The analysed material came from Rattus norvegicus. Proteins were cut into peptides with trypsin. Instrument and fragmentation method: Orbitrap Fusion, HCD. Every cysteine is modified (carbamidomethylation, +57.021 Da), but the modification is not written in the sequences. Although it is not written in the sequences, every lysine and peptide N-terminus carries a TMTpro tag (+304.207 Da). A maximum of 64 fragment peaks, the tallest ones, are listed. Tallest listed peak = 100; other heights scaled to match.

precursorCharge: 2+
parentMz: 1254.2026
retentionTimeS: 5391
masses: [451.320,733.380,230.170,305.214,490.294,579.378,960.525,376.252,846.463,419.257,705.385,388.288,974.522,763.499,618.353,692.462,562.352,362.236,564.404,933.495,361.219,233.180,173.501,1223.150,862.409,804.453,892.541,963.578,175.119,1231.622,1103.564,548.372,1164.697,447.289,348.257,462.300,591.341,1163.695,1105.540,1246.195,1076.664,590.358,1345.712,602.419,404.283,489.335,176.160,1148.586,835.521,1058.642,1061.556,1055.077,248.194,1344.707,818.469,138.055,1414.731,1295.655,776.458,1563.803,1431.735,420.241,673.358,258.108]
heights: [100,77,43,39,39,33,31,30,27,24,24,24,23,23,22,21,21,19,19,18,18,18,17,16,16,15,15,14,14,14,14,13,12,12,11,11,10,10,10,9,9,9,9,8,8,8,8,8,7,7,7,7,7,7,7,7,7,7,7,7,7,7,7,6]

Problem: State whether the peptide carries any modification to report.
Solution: Nope.

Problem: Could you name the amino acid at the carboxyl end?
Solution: Lysine, written K.

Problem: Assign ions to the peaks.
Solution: int QE = 258.108, whole tag = 305.214, b1 = 362.236, y1 = 451.320, a2 = 462.300, b2 = 490.294, y2-NH3 = 562.352, y2 = 579.378, a3 = 590.358, b3 = 618.353, y3 = 692.462, a4 = 705.385, b4 = 733.380, y4 = 763.499, a5 = 818.469, b5 = 846.463, y5 = 892.541, y6 = 963.578, b6 = 974.522, y7-H2O = 1058.642, y7 = 1076.664, b7 = 1103.564, y8 = 1163.695, y8 13C = 1164.697, b8 = 1231.622, b9 = 1344.707, b9 13C = 1345.712, b10 = 1431.735

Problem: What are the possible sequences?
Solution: GQQDIQEQLSLAEALQK
Confidence in the match: 99%